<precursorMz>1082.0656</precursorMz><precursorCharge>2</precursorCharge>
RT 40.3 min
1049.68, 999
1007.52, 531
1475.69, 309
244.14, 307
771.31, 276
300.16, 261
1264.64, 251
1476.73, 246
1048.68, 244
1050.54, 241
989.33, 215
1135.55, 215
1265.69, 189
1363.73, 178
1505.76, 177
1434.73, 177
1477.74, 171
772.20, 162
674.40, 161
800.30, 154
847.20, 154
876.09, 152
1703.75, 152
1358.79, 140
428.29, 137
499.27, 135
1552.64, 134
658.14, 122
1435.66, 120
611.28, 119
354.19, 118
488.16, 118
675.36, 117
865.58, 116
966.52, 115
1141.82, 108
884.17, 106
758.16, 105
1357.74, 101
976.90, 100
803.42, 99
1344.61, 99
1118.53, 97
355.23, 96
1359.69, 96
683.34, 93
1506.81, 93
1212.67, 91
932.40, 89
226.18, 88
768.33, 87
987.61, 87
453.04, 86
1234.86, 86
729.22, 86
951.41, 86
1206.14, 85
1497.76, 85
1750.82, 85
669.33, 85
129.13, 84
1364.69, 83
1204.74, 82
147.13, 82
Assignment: GEILGGMAAVEQPEK[+42.0106]PAAQPK
Reliability: 85%
Next best: none
Monoisotopic mass: 2162.1042 Da
Precursor error: +5.8 ppm
Share of listed intensity explained: 41%
Backbone bonds with an ion: 11 of 20
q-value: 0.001
Neutral mass: 2162.117 Da
Order taken from the database: G1-I3, G5-M7, P13-K15, P16-Q19
Fragment ions: {"y9": 1007.52, "y2": 244.14, "b3": 300.16, "y11": 1264.64, "y10": 1135.55, "y11 isotope": 1265.69, "y12": 1363.73, "y14": 1505.76, "y13": 1434.73, "b9": 800.30, "y17(2+)": 876.09, "b17-NH3": 1703.75, "a6": 499.27, "b15": 1552.64, "y13 isotope": 1435.66, "y6": 611.28, "y3-H2O": 354.19, "y10-NH3": 1118.53, "y14 isotope": 1506.81, "y18(2+)": 932.40, "y2-H2O": 226.18, "b8": 729.22, "y17": 1750.82, "y1-H2O": 129.13, "y12 isotope": 1364.69, "y1": 147.13}

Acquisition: Protease used: trypsin. The spectra come from Orbitrap Fusion, and fragmentation was by HCD. MS2 resolution: low (0.5 m/z tolerance).